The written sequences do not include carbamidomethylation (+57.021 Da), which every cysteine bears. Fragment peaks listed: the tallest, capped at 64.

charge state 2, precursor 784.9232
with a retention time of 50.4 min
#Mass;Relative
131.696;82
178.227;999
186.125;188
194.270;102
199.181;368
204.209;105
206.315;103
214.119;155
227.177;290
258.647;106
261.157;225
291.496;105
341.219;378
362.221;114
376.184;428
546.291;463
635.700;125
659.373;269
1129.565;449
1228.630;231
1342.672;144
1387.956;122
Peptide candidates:
  LLNVNNNQIGIDNK, probability 0.99
Modifications: none
Elemental formula: C66H113N21O23
Calculated mass: 1567.8318 Da
Precursor error: +0.0 ppm
Share of listed intensity explained: 65%
Cleavages seen: 7 of 13
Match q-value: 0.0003
Protein match: Uncharacterized protein (PBANKA_1341700, A0A509ANY9)
Protein positions: 836-849
Observed mass: 1567.832 Da
Order not shown by the fragments: N5-Q8, G10-I11, N13-K14
Peak annotations:
m/z 546.291: y5
m/z 1129.565: y10
m/z 376.184: y3
m/z 341.219: b3
m/z 199.181: a2
m/z 227.177: b2
m/z 659.373: y6
m/z 1228.630: y11
m/z 261.157: y2
m/z 186.125: internal NV-CO
m/z 214.119: internal NV
m/z 1342.672: y12

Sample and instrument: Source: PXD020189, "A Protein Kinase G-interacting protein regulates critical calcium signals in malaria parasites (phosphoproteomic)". Sample origin: Plasmodium berghei ANKA. Protease: trypsin. The mass spectrometer was Orbitrap Fusion Lumos.